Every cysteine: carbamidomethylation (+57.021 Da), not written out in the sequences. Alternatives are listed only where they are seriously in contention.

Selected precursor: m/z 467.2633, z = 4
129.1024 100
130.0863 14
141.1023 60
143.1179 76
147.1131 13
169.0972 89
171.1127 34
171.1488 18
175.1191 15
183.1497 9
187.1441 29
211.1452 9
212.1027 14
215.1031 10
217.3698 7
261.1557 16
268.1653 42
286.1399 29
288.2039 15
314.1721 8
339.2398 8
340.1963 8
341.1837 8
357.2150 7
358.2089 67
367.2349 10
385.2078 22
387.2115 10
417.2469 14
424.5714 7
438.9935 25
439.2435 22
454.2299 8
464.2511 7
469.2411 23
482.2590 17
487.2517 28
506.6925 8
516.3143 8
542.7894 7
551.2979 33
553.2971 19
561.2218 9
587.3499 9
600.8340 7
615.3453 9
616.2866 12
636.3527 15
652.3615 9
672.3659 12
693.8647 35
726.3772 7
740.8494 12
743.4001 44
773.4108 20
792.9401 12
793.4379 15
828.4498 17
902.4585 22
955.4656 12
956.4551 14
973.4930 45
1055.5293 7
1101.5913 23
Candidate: IPAVVDAVKAETGKEPNK (0.99)
PTMs: none; Precursor error: -0.9 ppm; Protein's organism: Streptococcus mutans; Residues whose order the peaks leave open: none
What each peak is:
129.1024 100 y1-H2O
130.0863 14 y1-NH3
141.1023 60 unassigned
143.1179 76 unassigned
147.1131 13 y1
169.0972 89 unassigned
171.1127 34 unassigned
171.1488 18 unassigned
175.1191 15 unassigned
183.1497 9 a2
187.1441 29 unassigned
211.1452 9 b2
212.1027 14 unassigned
215.1031 10 unassigned
217.3698 7 unassigned
261.1557 16 y2
268.1653 42 int PAV
286.1399 29 int VDA
288.2039 15 unassigned
314.1721 8 int VVD
339.2398 8 unassigned
340.1963 8 y3-H2O
341.1837 8 y3-NH3
357.2150 7 unassigned
358.2089 67 y3
367.2349 10 int PAVV
385.2078 22 int AVVD
387.2115 10 y7++
417.2469 14 unassigned
424.5714 7 y12+++
438.9935 25 y17++++
439.2435 22 y17++++ isotope
454.2299 8 unassigned
464.2511 7 unassigned
469.2411 23 y4-H2O
482.2590 17 int PAVVD
487.2517 28 y4
506.6925 8 unassigned
516.3143 8 unassigned
542.7894 7 y10-NH3++
551.2979 33 y10++
553.2971 19 int PAVVDA
561.2218 9 unassigned
587.3499 9 unassigned
600.8340 7 y11++
615.3453 9 y5
616.2866 12 unassigned
636.3527 15 y12++
652.3615 9 unassigned
672.3659 12 y6
693.8647 35 y13++
726.3772 7 unassigned
740.8494 12 unassigned
743.4001 44 y14++
773.4108 20 y7
792.9401 12 y15++
793.4379 15 y15++ isotope
828.4498 17 y16++
902.4585 22 y8
955.4656 12 unassigned
956.4551 14 unassigned
973.4930 45 y9
1055.5293 7 unassigned
1101.5913 23 y10

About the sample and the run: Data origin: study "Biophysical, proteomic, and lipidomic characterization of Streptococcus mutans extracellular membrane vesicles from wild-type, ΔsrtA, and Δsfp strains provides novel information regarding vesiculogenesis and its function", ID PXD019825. Sample: Streptococcus mutans serotype C. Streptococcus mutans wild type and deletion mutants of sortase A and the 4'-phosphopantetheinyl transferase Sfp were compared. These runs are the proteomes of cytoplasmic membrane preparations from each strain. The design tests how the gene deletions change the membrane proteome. Recorded for this sample: material: cytoplasmic membrane; medium: Terleckyj defined medium; genotype: wild type. Proteolysis: trypsin. The mass spectrometer was Q Exactive HF.